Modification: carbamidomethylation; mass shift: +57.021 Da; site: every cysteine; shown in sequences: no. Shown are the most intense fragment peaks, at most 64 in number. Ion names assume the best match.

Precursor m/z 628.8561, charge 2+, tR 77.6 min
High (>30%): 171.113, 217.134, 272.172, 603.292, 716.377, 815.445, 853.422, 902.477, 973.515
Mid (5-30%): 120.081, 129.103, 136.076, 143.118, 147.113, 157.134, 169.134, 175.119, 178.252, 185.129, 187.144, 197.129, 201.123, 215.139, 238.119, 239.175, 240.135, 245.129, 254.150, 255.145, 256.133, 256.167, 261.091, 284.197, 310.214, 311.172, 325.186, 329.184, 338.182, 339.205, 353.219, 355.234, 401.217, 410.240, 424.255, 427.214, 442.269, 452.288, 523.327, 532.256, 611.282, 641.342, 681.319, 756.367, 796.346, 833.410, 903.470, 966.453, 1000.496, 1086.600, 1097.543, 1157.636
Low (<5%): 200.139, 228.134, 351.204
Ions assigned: {"y1 +R": 175.119, "y2 +P": 272.172, "y3 +E": 401.217, "y4 +M": 532.256, "y5 +A": 603.292, "y6 +L": 716.377, "y7 +V": 815.445, "y8 +S": 902.477, "y9 +A": 973.515, "y10 +I": 1086.600, "y11 +A": 1157.636, "b2 +VA": 171.113, "b3 +I": 284.197, "b4 +A": 355.234, "b5 +S": 442.269, "y2-NH3": 255.145, "b5-H2O": 424.255, "b6-H2O": 523.327, "a2": 143.118, "internal AI-CO": 157.134, "internal AI": 185.129, "internal AIA": 256.167, "internal ME": 261.091}
Suggested sequence: VAIASVLAMEPR (confidence 99%)
Modifications: none; Bonds covered: 11 of 11; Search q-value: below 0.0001; Measured neutral mass: 1255.698 Da; Residues whose order the peaks leave open: none
Likely also present: GTPFPDGYVFR (2+), giving y5 641.342, y6 756.367, y7 853.422, y8 1000.496, y9 1097.543

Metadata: Taxonomy: Moorella thermoacetica ATCC 39073. The protease used was trypsin. Fragmentation was carried out by HCD, with Orbitrap Fusion Lumos as the instrument.